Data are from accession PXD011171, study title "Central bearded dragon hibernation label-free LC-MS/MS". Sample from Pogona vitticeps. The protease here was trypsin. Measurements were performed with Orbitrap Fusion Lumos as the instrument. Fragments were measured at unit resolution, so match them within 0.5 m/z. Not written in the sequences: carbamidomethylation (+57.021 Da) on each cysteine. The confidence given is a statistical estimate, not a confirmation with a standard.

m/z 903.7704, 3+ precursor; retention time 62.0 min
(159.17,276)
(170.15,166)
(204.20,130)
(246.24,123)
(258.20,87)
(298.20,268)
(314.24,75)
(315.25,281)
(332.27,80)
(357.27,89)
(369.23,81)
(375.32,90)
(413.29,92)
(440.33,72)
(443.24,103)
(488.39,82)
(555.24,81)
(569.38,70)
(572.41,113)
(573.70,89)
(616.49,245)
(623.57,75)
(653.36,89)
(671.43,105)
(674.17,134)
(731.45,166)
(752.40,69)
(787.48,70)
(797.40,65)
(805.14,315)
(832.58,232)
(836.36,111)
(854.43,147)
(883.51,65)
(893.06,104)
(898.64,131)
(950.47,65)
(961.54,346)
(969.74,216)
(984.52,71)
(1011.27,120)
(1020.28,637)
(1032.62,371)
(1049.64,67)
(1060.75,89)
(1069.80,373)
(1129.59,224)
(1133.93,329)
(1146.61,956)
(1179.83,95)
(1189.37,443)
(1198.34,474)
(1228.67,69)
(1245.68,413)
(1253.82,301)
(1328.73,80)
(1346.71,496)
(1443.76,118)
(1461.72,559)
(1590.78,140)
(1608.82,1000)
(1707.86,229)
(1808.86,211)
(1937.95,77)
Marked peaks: 159.17 = immonium W; 246.24 = y2; 298.20 = b2-17; 315.25 = b2; 357.27 = y3-18 or y6-18^2+; 375.32 = y3; 443.24 = b3; 488.39 = y4; 555.24 = b4-17; 572.41 = b4; 616.49 = y5; 623.57 = y11^2+; 653.36 = b5-18; 671.43 = b5; 674.17 = y12^2+; 731.45 = y6; 805.14 = y14^2+; 832.58 = y7; 854.43 = y15^2+; 883.51 = b7-18; 961.54 = y8; 969.74 = y17^2+; 984.52 = b8-18; 1011.27 = y18-18^2+; 1020.28 = y18^2+; 1032.62 = y9; 1060.75 = y19-18^2+; 1069.80 = y19^2+; 1129.59 = y10-17; 1133.93 = y20^2+; 1146.61 = y10; 1198.34 = y21^2+; 1228.67 = y11-17; 1245.68 = y11; 1328.73 = y12-18; 1346.71 = y12; 1443.76 = y13-18; 1461.72 = y13; 1590.78 = y14-18; 1608.82 = y14; 1707.86 = y15; 1808.86 = y16; 1937.95 = y17
Proposed sequence: WQQEVTETVFDTVNAETDKIEAR, firm
Chemical formula: C117H181N31O43
Precursor mass error: -1.3 ppm
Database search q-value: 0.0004
Protein's organism: Pogona vitticeps
Observed mass: 2708.289 Da
Residues whose order the peaks leave open: W1-Q2, A22-R23